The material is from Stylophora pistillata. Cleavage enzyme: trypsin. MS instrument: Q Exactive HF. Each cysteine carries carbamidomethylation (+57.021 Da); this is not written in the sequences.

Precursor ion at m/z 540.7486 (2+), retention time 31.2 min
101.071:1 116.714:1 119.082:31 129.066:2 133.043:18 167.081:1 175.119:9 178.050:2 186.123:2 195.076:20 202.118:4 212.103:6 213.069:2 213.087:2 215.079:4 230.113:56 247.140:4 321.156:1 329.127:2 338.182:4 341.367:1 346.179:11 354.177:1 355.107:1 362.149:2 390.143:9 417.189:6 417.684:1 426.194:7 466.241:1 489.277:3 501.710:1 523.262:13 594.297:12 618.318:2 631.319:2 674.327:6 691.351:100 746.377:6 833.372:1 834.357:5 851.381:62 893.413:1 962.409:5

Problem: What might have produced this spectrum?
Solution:
#1 TQCPAGQYR (prob. 99%)

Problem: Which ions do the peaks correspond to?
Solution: imm(Q) (101.071); int(AG) (129.066); imm(C(cam)) (133.043); y1 (175.119); a2 (202.118); b2-H2O (212.103); b2-NH3 (213.087); b2 (230.113); y2-NH3 (321.156); int(CPA) (329.127); y2 (338.182); y6++ (346.179); int(PAGQ) (354.177); a3 (362.149); b3 (390.143); y7-NH3++ (417.684); y7++ (426.194); y3 (466.241); y4 (523.262); y5 (594.297); y6-NH3 (674.327); y6 (691.351); y7-NH3 (834.357); y7 (851.381); y8-NH3 (962.409)